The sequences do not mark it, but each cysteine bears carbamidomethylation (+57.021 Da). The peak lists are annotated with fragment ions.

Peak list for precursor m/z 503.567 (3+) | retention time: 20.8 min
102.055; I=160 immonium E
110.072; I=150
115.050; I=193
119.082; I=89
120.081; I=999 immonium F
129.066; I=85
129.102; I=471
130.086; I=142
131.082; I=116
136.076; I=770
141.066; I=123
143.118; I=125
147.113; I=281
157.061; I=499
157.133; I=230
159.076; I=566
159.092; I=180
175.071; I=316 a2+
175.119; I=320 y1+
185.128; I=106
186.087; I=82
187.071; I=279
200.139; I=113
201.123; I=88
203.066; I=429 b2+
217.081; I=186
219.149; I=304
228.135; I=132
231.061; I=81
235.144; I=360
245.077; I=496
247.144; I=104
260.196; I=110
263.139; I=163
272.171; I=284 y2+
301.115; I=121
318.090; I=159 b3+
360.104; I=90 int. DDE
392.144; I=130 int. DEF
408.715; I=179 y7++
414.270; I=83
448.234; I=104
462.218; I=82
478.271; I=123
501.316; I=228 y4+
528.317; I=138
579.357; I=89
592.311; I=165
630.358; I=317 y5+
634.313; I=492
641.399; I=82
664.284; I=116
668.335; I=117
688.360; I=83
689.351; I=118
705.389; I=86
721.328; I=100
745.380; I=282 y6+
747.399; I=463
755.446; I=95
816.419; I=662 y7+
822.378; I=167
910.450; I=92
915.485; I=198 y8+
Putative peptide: SDDEFVADETKPR [confident, 99%]
Calculated mass: 1507.6791 Da
Matched intensity: 33%
Bonds covered: 9 of 12
Protein: SUF system FeS cluster assembly SufBD core domain-containing protein (PTTT1_LOCUS32182, A0A8J9X561)
Taxon: Phaeodactylum tricornutum
Observed mass: 1507.679 Da
Stretches of unproven order: S1-D2, E4-F5, T10-K11

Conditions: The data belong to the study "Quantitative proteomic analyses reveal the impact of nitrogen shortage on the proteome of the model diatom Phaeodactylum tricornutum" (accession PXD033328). The sample was prepared from Phaeodactylum tricornutum. The digesting enzyme was trypsin. Note that the data were acquired on Q Exactive HF with HCD fragmentation.